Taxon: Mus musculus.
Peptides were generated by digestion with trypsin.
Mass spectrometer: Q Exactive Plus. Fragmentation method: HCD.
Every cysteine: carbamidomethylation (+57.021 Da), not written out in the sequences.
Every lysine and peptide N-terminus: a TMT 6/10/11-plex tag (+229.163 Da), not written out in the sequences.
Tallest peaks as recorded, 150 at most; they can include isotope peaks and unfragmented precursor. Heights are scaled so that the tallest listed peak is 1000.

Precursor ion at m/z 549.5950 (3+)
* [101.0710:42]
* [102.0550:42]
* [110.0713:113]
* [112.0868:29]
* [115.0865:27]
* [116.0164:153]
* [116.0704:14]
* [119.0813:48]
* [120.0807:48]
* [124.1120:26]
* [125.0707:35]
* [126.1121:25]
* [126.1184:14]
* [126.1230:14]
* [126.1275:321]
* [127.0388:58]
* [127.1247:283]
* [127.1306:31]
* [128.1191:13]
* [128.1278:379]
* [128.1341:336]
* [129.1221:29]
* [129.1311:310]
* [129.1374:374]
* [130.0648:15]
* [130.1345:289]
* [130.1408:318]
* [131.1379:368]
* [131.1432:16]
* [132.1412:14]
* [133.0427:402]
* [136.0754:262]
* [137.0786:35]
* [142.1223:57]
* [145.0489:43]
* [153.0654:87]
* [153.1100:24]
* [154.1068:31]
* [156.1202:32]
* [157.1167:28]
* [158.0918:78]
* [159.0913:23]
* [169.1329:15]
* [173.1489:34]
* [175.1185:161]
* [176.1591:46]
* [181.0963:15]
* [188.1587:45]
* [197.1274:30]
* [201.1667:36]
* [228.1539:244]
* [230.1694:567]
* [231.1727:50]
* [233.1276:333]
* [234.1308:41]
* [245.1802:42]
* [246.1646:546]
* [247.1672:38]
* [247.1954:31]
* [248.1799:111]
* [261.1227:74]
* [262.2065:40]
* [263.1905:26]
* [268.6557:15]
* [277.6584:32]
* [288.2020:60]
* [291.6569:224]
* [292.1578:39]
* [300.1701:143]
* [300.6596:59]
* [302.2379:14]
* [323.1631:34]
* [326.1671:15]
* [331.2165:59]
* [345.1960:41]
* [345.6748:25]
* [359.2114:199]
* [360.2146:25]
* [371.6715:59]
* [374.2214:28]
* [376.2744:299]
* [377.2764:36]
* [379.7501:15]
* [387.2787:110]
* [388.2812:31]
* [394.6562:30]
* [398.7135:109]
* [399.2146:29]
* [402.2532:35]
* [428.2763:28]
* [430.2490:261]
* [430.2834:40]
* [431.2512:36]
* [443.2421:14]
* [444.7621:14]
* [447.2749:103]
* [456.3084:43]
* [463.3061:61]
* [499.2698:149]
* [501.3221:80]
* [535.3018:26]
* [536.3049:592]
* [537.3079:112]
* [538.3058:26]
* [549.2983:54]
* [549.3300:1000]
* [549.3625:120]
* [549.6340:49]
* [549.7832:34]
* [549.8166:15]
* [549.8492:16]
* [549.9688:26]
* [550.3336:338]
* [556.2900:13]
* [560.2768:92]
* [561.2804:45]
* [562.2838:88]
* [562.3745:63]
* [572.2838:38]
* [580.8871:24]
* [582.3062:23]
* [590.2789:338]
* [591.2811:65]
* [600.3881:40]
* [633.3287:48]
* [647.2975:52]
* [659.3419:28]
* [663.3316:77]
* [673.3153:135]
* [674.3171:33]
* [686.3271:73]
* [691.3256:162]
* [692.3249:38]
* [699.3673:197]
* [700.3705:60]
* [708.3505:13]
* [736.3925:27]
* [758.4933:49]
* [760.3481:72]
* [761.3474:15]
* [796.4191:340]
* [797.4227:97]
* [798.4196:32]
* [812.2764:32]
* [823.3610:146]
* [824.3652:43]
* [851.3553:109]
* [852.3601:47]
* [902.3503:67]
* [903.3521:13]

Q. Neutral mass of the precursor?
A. With 1.00728 as the proton mass, (m/z − 1.00728) × 3 = 1645.763 Da.

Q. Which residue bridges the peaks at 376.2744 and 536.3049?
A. The gap amounts to 160.0305; the matching residue is cysteine (C) with carbamidomethylation at residue mass 160.0306.

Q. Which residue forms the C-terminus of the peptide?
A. That is lysine (K).

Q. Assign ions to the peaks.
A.
mz,ion
376.2744,y1 +K
536.3049,y2 +C
268.6557,y2++
699.3673,y3 +Y
796.4191,y4 +P
398.7135,y4++
359.2114,b1 +E
430.2490,b2 +A
590.2789,b3 +C
691.3256,b4 +T
851.3553,b5 +C
673.3153,b4-H2O
331.2165,a1
402.2532,a2
562.2838,a3
663.3316,a4
823.3610,a5
102.0550,imm(E)
133.0427,imm(C(cam))
136.0754,imm(Y)
230.1694,tag ion
126.1184,reporter
126.1230,reporter
126.1275,reporter
127.1247,reporter
127.1306,reporter
128.1278,reporter
128.1341,reporter
129.1311,reporter
129.1374,reporter
130.1345,reporter
130.1408,reporter
131.1379,reporter
131.1432,reporter
132.1412,reporter M+1
137.0786,imm(Y) M+1
231.1727,tag ion M+1
360.2146,b1 M+1
377.2764,y1 M+1
399.2146,y4++ M+1
431.2512,b2 M+1
537.3079,y2 M+1
591.2811,b3 M+1
674.3171,b4-H2O M+1
692.3249,b4 M+1
700.3705,y3 M+1
797.4227,y4 M+1
798.4196,y4 M+2
824.3652,a5 M+1
852.3601,b5 M+1

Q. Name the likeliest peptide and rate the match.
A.
1) EACTCPYCK	firm, 99%

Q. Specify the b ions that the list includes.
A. b1, b2, b3, b4 and b5.

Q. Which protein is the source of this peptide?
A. Transcription factor Sp1 (Sp1, O89090), residues 603 to 611.